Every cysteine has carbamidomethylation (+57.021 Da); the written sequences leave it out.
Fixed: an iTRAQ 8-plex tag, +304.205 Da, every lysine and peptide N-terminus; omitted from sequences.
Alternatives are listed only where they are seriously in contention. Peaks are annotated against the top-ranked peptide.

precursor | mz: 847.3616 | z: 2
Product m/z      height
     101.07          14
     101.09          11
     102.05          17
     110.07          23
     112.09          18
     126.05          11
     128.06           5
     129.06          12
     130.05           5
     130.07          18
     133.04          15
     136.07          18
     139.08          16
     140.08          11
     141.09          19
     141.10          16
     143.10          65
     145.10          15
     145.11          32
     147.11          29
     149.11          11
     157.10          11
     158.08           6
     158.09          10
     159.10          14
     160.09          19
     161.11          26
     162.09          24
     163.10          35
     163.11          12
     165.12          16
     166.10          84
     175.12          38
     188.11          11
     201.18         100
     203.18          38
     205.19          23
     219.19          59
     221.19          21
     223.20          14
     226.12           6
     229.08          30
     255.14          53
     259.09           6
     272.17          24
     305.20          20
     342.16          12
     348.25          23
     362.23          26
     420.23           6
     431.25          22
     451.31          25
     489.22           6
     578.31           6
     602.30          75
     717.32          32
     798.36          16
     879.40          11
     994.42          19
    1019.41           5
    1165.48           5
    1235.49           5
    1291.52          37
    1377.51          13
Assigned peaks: 102.05 is immonium E, 112.09 is immonium R-NH3, 133.04 is immonium C(cam), 158.09 is y1-NH3, 175.12 is y1, 255.14 is y2-NH3, 272.17 is y2, 362.23 is b1, 431.25 is b2-H3PO4, 489.22 is y4, 578.31 is b3-H3PO4, 602.30 is y5, 717.32 is y6, 798.36 is precursor-H3PO4(2+), 879.40 is b6-H3PO4, 994.42 is b7-H3PO4, 1165.48 is y10
Shortlist:
1. GS[Phospho]FGEDDLGCPR (confidence 0.99)
Modified residues: phosphorylation on S2
Molecular formula: C60[13C]7H105N19[15N]O27PS
Monoisotopic mass: 1692.7122 Da
Precursor mass error: -2.1 ppm
Backbone bonds with an ion: 7 of 11
Measured neutral mass: 1692.709 Da

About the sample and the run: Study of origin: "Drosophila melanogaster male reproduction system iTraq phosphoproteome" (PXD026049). The sample was taken from Drosophila melanogaster. Conditions of this sample: material: male reproductive system (testis, accessory gland, ejaculatory duct, ejaculatory bulb); extract: TiO2 phosphopeptide enrichment; mixed conditions: Wolbachia wMel-infected and uninfected males, 3 replicates each. Proteins were subjected to digestion with trypsin. Precursors were fragmented using HCD; instrument: Q Exactive HF.